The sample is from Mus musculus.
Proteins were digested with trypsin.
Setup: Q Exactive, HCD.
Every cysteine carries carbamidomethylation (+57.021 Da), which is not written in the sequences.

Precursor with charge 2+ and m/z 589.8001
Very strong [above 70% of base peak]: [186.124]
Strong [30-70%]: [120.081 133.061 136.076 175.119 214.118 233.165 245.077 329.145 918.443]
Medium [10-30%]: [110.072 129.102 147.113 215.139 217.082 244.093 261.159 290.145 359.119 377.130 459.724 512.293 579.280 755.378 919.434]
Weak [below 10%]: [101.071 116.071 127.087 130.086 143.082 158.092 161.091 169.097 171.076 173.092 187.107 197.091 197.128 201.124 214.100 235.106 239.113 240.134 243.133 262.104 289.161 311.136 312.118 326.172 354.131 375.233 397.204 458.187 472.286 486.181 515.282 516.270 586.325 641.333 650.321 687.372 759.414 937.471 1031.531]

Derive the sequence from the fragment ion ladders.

The precursor has m/z 589.8001 and charge 2+, which gives a neutral mass of 1177.586 Da.

y series, read from the C-terminus, starting from water plus a proton (19.018):
y1 175.119: +156.101 = R
y3 375.233: +200.114 = possibly L/I + S, or T + V (order not shown)
y4 512.293: +137.060 = H
y5 641.333: +129.040 = E
y6 755.378: +114.045 = N
y7 918.443: +163.065 = Y
y8 1031.531: +113.088 = L/I
Taking the last y ion from MH+ leaves 147.06 = F

From these steps alone: FLYNEH{200.114}R. Read L as L or I.

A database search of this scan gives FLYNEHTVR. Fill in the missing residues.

The gap of 200.114 is TV, calculated 200.116.
Whole peptide: calculated 1177.588 Da, measured 1177.586.

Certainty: high, 99%
Peak identities: 110.07 -> immonium H | 120.08 -> immonium F | 136.08 -> immonium Y | 158.09 -> y1-NH3 | 175.12 -> y1 | 233.17 -> a2 | 261.16 -> b2 | 375.23 -> y3 | 459.72 -> y7++ | 512.29 -> y4 | 516.27 -> y8++ | 641.33 -> y5 | 755.38 -> y6 | 918.44 -> y7 | 1031.53 -> y8